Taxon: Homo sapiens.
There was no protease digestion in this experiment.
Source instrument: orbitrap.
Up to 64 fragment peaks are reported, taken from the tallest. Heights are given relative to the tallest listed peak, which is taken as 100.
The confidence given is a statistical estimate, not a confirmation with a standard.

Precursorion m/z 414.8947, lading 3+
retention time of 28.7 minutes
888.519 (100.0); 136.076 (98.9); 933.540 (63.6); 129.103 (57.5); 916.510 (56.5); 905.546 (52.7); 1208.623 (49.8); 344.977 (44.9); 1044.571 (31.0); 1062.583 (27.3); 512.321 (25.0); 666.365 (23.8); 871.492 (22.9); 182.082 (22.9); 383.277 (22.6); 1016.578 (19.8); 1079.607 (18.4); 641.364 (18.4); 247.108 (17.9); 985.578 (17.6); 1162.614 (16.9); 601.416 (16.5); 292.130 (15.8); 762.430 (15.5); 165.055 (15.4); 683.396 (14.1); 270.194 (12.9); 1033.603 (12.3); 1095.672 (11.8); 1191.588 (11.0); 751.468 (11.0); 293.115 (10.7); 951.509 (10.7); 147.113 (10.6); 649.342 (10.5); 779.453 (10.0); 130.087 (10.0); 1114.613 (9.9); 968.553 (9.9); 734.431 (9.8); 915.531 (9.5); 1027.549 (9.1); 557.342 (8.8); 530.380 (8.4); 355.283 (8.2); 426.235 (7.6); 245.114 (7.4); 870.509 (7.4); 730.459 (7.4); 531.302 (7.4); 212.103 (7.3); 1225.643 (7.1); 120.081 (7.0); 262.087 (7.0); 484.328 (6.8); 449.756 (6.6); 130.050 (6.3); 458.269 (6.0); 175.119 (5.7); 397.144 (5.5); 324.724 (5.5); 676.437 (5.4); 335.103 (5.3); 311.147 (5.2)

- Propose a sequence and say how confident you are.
  - QEIRRLHQY (prob. 99%)

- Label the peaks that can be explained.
  182.082 (y1); 985.578 (y7); 1114.613 (y8); 683.396 (b5); 933.540 (b7); 531.302 (b8++); 292.130 (y2-H2O); 293.115 (y2-NH3); 968.553 (y7-NH3); 666.365 (b5-NH3); 779.453 (b6-NH3); 915.531 (b7-H2O); 916.510 (b7-NH3); 458.269 (b7-H2O++); 1044.571 (b8-NH3); 905.546 (a7); 136.076 (Imm-Y)
Another precursor seems to contribute: RLLEEAVRKK/3 at m/z 414.59, with 147.113 (y1); 270.194 (b2); 383.277 (b3); 512.321 (b4); 530.380 (y4); 601.416 (y5); 641.364 (b5); 730.459 (y6); 1095.672 (b9)